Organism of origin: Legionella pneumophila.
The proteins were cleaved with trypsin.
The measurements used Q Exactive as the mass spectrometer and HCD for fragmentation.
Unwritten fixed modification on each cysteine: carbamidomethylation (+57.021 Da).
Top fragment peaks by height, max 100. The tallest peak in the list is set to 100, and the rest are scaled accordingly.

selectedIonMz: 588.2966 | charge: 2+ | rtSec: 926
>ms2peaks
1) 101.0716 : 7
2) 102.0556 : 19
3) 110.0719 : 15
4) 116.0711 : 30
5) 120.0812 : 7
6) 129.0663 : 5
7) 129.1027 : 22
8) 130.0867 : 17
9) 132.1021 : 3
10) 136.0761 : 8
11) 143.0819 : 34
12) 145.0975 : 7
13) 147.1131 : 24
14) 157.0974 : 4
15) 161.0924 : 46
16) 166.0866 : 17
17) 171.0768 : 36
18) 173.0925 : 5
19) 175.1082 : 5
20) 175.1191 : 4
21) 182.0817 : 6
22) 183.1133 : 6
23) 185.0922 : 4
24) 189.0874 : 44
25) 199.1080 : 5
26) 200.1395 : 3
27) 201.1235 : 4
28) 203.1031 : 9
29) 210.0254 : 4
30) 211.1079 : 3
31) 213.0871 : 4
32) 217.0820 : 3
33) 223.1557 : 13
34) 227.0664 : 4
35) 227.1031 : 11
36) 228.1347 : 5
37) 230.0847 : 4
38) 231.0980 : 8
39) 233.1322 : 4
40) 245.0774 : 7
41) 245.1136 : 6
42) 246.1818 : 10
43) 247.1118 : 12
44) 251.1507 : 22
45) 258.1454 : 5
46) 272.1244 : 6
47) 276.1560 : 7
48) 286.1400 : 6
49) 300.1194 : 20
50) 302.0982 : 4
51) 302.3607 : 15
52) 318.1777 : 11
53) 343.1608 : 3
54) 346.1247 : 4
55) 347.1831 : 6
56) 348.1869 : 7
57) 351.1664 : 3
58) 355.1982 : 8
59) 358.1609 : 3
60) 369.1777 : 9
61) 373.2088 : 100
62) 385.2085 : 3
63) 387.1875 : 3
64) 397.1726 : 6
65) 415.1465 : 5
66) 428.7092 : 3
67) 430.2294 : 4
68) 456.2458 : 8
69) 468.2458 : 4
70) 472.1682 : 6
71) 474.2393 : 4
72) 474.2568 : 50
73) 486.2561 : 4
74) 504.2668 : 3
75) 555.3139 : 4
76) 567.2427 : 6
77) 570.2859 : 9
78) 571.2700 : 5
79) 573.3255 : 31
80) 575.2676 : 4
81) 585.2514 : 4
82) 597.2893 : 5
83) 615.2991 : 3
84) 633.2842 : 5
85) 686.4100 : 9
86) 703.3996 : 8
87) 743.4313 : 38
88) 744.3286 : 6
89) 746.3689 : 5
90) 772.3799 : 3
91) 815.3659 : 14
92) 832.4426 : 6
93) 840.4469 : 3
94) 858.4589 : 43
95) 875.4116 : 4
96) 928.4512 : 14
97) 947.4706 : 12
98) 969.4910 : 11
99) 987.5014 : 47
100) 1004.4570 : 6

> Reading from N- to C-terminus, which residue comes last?
K (lysine).

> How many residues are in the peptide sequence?
A total of 11 residues.

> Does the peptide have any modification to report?
No, none to report.

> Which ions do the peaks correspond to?
imm(E) (102.0556); y1-H2O+ (129.1027); y1-NH3+ (130.0867); y1+ (147.1131); a2+ (161.0924); b2-H2O+ (171.0768); int(VT-H2O) (183.1133); b2+ (189.0874); int(TP) (199.1080); int(VT) (201.1235); int(TE-CO) (203.1031); int(TE-H2O) (213.0871); int(ED-CO) (217.0820); int(ED-H2O) (227.0664); int(PE) (227.1031); int(TE) (231.0980); int(ED) (245.0774); y2-H2O+ (258.1454); y2+ (276.1560); int(DGL) (286.1400); b3-H2O+ (300.1194); int(EDG) (302.0982); int(TED) (346.1247); y3-H2O+ (355.1982); y3+ (373.2088); int(DGLV) (385.2085); b4-H2O+ (415.1465); y4-H2O+ (456.2458); b5-H2O+ (472.1682); y4+ (474.2568); y5-H2O+ (555.3139); y5+ (573.3255); b6-H2O+ (585.2514); y6+ (686.4100); y7+ (743.4313); y8-H2O+ (840.4469); y8+ (858.4589); y9-H2O+ (969.4910); y9+ (987.5014)

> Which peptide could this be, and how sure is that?
STEDGLVTPEK
How sure: 0.99
Lower-ranked matches: -

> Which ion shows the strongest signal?
m/z 373.2088 represents y3+, namely the last 3 residues (PEK), charge 1+.